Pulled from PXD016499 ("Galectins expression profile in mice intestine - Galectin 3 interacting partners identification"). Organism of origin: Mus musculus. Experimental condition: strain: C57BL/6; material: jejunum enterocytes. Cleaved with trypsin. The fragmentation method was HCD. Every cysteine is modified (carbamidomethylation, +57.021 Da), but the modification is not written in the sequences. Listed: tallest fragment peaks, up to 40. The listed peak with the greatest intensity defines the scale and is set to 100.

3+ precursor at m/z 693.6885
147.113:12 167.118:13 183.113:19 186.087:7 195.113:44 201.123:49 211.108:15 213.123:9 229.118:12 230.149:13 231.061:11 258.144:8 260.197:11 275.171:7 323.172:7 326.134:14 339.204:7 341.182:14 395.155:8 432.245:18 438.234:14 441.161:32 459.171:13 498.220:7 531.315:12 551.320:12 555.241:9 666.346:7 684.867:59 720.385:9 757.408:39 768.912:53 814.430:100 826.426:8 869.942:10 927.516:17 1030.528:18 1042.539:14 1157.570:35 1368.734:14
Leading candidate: [+42.0106]-LGQSDPAPLQHQVDIYQK
ID confidence: 0.85
Close rivals: none found
Modifications: acetylation on the N-terminus
Theoretical neutral mass: 2078.0433 Da
Explained intensity: 51%
Order not shown by the fragments: L1-G2, P8-Q10, H11-V13
Interpreted peaks:
147.113,y1
186.087,int. GQ
195.113,b2-H2O
201.123,int. DI-CO
211.108,y3-NH3++
213.123,b2
229.118,int. DI
258.144,y2-NH3
275.171,y2
323.172,b3-H2O
339.204,int. PLQ
341.182,b3
438.234,y3
551.320,y4
666.346,y5
684.867,y11++
720.385,y12++
768.912,y13++
826.426,y14++
869.942,y15++
1030.528,y8
1368.734,y11